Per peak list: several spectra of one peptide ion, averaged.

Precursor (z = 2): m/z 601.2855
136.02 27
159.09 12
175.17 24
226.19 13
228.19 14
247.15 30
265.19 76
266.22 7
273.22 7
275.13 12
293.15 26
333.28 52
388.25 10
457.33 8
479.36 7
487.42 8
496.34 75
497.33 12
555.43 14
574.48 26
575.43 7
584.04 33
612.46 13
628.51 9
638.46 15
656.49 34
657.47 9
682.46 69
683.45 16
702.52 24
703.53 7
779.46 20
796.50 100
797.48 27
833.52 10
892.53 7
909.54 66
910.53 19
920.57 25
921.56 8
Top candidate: EYLNWYGTR, secure
Modifications: none
Calculated monoisotopic mass: 1200.5564 Da
Bond coverage: 6 of 8
Stretches of unproven order: E1-Y2, G7-T8
Fragment annotation:
136.02 27 immonium Y
159.09 12 immonium W
175.17 24 y1+
226.19 13 ?
228.19 14 ?
247.15 30 ?
265.19 76 a2+
266.22 7 ?
273.22 7 ?
275.13 12 b2-H2O+
293.15 26 b2+
333.28 52 y3+
388.25 10 b3-H2O+
457.33 8 ?
479.36 7 y4-NH3+
487.42 8 ?
496.34 75 y4+
497.33 12 y4+ iso1
555.43 14 ?
574.48 26 ?
575.43 7 ?
584.04 33 ?
612.46 13 ?
628.51 9 ?
638.46 15 ?
656.49 34 ?
657.47 9 ?
682.46 69 y5+
683.45 16 y5+ iso1
702.52 24 ?
703.53 7 ?
779.46 20 y6-NH3+
796.50 100 y6+
797.48 27 y6+ iso1
833.52 10 ?
892.53 7 y7-NH3+
909.54 66 y7+
910.53 19 y7+ iso1
920.57 25 ?
921.56 8 ?

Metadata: The sample under study is from Zea mays. The technique used to fragment the peptides was HCD. The fragment scans are low resolution (about ±0.5 m/z).